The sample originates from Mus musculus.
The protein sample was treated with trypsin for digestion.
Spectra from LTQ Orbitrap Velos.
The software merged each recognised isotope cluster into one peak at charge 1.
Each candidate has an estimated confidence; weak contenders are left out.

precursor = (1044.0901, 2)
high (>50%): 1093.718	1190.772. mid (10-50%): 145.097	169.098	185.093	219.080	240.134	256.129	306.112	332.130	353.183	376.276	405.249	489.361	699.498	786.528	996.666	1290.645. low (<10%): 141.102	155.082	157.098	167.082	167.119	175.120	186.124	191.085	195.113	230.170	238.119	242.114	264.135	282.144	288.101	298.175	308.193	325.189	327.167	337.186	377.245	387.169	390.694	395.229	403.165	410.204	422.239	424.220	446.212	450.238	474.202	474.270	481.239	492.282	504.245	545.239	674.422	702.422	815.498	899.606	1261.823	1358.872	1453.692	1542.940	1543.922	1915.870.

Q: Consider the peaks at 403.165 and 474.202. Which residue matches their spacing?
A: The interval measures 71.037 and matches alanine (A), residue mass 71.037.

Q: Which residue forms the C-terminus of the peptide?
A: It is lysine (K).

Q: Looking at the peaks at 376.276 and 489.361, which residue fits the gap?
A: With a residue mass of 113.084, leucine or isoleucine (L/I) matches the gap of 113.085.

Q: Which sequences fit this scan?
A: M[Oxidation]ASPAAPSPAPPPISPIIK[TMT6plex] [99%]

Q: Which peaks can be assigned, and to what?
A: internal-PA-CO 141.102; b2-CH4SO 155.082; internal-SP-CO 157.098; internal-SP-H2O 167.082; internal-PP-CO 167.119; internal-PA 169.098; internal-SP 185.093; a2 191.085; internal-PP 195.113; b2 219.080; whole tag 230.170; internal-ASP-H2O 238.119; internal-PAA 240.134; b3-CH4SO 242.114; internal-ASP 256.129; internal-PSP-H2O 264.135; internal-PSP 282.144; b3-H2O 288.101; internal-PIS 298.175; b3 306.112; internal-ASPA 327.167; internal-PAAP 337.186; internal-APSP 353.183; y1 376.276; internal-PPIS 395.229; b4 403.165; internal-PPPI 405.249; b5-CH4SO 410.204; internal-PAAPS 424.220; internal-PSPAP 450.238; b5 474.202; b6-CH4SO 481.239; y2 489.361; internal-PPPIS 492.282; b6 545.239; y4 699.498; y5 786.528; y6 899.606; y7 996.666; y8 1093.718; y9 1190.772; y11 1358.872; y13 1542.940

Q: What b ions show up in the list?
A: b2, b3, b4, b5 and b6.

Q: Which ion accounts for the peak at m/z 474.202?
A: Peak at m/z 474.202, assigned b5: the first 5 residues (MASPA), charge 1+.

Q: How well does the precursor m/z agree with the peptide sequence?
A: The error is -2.1 ppm relative to the theoretical m/z of 1044.0922.